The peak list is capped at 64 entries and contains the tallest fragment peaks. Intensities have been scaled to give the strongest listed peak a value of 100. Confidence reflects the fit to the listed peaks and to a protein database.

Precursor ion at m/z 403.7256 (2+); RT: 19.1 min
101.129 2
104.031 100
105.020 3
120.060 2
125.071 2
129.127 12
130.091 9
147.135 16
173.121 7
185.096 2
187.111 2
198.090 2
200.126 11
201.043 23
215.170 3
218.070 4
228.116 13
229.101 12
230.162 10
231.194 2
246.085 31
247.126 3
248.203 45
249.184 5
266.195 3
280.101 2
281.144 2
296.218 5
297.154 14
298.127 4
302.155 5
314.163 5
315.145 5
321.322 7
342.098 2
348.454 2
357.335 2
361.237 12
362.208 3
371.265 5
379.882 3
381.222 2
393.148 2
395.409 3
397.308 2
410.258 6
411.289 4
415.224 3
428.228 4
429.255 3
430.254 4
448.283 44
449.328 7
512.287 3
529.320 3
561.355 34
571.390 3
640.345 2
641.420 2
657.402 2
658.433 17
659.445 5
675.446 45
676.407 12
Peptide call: MNISITK (confidence 0.98)
Chemical formula: C34H63N9O11S | Share of listed intensity explained: 22% | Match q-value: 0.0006 | Protein: Branched-chain-amino-acid aminotransferase (Ccel_1877, B8I382) | Neutral mass: 805.437 Da | Stretches of unproven order: M1-N2, I5-K7
Identified fragments:
mz,ion
361.237,y3 +ITK
448.283,y4 +S
561.355,y5 +I
246.085,b2 +MN
130.091,y1-NH3
430.254,y4-H2O
657.402,y6-H2O

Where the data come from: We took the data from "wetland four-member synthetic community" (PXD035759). The digestion used trypsin. Tandem mass spectra were obtained on LTQ Orbitrap Elite by means of HCD fragmentation.